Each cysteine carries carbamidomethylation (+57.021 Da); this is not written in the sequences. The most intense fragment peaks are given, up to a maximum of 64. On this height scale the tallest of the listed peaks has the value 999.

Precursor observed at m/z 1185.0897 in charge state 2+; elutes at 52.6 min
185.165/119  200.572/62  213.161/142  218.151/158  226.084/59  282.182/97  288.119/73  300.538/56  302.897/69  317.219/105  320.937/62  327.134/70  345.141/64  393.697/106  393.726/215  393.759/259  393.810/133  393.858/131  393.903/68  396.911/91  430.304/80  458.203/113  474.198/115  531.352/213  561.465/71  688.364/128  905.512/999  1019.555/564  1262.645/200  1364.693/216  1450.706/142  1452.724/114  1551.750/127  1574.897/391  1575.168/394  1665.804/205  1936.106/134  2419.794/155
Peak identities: 185.17 is a2, 213.16 is b2, 218.15 is y2, 282.18 is b3-H2O, 288.12 is int. SAE, 317.22 is y3, 327.13 is int. TNE-H2O, 345.14 is int. TNE, 430.30 is y4, 531.35 is y5, 688.36 is int. PNYTLV, 905.51 is y8, 1019.56 is y9, 1262.65 is y11, 1665.80 is y15
Peptide call: VLSAEGFNTSTNENPNYTLVAK, probability 99%
Modified residues: none; Formula: C103H161N27O37; Calculated mass: 2368.1547 Da; Backbone bonds with an ion: 9 of 21; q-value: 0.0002; Order not shown by the fragments: V1-L2, S3-F7, N8-T11, N12-E13, P15-Y17, A21-K22

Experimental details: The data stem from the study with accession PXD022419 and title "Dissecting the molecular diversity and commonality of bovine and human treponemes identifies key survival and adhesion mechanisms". Experimental condition: organism: Treponema phagedenis; material: cell pellet. Digestion: trypsin. The measurements were made on Q Exactive.